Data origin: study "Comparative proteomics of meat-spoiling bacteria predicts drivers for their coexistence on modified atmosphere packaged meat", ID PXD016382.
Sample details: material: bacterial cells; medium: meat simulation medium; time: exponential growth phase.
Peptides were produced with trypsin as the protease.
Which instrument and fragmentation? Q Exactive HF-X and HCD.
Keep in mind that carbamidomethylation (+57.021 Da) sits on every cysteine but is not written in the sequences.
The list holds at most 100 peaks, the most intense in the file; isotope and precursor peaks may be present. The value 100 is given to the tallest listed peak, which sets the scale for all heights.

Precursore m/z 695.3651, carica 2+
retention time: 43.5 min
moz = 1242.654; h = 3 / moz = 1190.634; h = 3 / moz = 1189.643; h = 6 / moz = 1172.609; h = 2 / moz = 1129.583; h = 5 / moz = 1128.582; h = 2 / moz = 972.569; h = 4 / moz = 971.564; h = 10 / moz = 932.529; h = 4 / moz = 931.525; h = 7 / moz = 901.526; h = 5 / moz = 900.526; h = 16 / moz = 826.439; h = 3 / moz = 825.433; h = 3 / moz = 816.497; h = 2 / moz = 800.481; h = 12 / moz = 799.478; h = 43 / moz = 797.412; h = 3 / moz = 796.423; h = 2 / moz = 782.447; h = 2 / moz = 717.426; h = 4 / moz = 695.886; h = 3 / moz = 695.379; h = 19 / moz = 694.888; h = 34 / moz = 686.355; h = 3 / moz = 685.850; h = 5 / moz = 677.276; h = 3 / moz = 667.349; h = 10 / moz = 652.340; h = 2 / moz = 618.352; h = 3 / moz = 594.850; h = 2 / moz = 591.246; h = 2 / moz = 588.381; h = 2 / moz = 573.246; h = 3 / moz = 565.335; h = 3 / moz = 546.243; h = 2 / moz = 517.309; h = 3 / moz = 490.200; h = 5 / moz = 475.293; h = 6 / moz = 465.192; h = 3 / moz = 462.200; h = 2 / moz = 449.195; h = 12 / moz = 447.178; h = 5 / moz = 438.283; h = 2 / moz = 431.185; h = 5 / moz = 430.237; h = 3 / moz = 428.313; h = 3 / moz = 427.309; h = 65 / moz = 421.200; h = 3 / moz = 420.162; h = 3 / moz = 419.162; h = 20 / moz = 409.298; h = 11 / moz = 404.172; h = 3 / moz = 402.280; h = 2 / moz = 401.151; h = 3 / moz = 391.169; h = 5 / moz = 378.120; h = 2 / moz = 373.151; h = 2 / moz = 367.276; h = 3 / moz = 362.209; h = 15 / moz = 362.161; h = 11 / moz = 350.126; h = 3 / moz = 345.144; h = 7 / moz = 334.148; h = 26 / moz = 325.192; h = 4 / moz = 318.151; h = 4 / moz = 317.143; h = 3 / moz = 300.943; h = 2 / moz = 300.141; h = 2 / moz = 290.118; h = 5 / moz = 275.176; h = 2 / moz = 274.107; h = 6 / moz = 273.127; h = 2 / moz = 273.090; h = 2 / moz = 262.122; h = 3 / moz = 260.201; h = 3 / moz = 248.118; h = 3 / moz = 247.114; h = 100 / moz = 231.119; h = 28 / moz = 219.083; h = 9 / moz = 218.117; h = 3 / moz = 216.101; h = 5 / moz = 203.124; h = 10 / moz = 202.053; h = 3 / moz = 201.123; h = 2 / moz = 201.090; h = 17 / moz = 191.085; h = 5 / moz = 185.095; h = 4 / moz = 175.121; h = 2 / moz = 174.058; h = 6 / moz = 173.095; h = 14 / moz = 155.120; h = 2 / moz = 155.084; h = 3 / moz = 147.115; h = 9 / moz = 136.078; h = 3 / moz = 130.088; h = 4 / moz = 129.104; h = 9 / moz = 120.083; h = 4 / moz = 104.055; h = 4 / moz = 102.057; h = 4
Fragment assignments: 147.12 -> y1 | 275.18 -> y2 | 362.21 -> y3 | 475.29 -> y4 | 588.38 -> y5 | 799.48 -> y7 | 900.53 -> y8 | 971.56 -> y9 | 1189.64 -> y10 | 201.09 -> b2 | 419.16 -> b3 | 490.20 -> b4 | 591.25 -> b5 | 129.10 -> y1-18 | 130.09 -> y1-17 | 782.45 -> y7-17 | 1172.61 -> y10-17 | 401.15 -> b3-18 | 173.10 -> a2 | 391.17 -> a3 | 325.19 -> internal-PNL | 102.06 -> Imm-E | 420.16 -> b3 M+1 | 800.48 -> y7 M+1 | 901.53 -> y8 M+1 | 972.57 -> y9 M+1
ID: AEW(diox)ATPNLISQK
Confidence: fairly confident
Other contenders: none
Modified residues: dioxidation on W3
Chemical formula: C61H96N16O21
Theoretical neutral mass: 1388.6936 Da
Error: +15.9 ppm
Source protein: D-alanyl carrier protein (dltC, A0AAW8RFU2)
Protein positions: 62-73
Measured neutral mass: 1388.716 Da